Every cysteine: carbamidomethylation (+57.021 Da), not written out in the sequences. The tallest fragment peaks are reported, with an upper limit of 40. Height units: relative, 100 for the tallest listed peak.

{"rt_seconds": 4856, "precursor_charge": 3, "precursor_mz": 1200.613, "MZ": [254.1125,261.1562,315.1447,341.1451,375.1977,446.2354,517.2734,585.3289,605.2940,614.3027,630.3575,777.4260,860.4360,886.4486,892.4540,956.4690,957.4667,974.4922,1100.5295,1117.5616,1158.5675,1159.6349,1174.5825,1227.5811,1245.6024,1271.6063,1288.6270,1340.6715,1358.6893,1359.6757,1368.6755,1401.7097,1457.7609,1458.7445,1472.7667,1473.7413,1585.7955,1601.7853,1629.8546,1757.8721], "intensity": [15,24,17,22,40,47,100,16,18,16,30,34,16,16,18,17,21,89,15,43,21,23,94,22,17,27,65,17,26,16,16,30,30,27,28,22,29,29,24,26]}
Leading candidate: KLQSQSTSNPSSIVQWAGVEALNGPQDFIAANNK (confidence 0.99)
Mods: none
Molecular formula: C156H247N45O53
Backbone bonds with an ion: 23 of 33
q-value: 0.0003
Residues whose order the peaks leave open: K1-Q5, S6-S8, P10-S11, G18-V19, P25-Q26, N33-K34
Marked peaks: 261.16 (y(2)), 315.14 (int QW), 341.15 (int PQD), 375.20 (y(3)), 446.24 (y(4)), 517.27 (y(5)), 585.33 (b(5)), 614.30 (b(12)-H2O++), 630.36 (y(6)), 777.43 (y(7)), 860.44 (b(8)), 886.45 (b(16)++), 892.45 (y(8)), 956.47 (b(9)-H2O), 957.47 (b(9)-NH3), 974.49 (b(9)), 1100.53 (y(10)-NH3), 1117.56 (y(10)), 1158.57 (b(11)), 1174.58 (y(11)), 1227.58 (b(12)-H2O), 1245.60 (b(12)), 1271.61 (y(12)-NH3), 1288.63 (y(12)), 1340.67 (b(13)-H2O), 1358.69 (b(13)), 1401.71 (y(13)), 1457.76 (b(14)), 1472.77 (y(14)), 1585.80 (b(15)), 1601.79 (y(15)), 1757.87 (y(17))

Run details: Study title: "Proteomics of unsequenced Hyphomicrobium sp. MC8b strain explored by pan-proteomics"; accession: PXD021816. organism=Hyphomicrobium sp. MC8b. Experimental condition: strain: MC8b; material: cells; medium: mineral minimal medium; time: exponential phase; genome: PRJEB40967. Proteolytic enzyme: trypsin. Instrument | Q Exactive HF.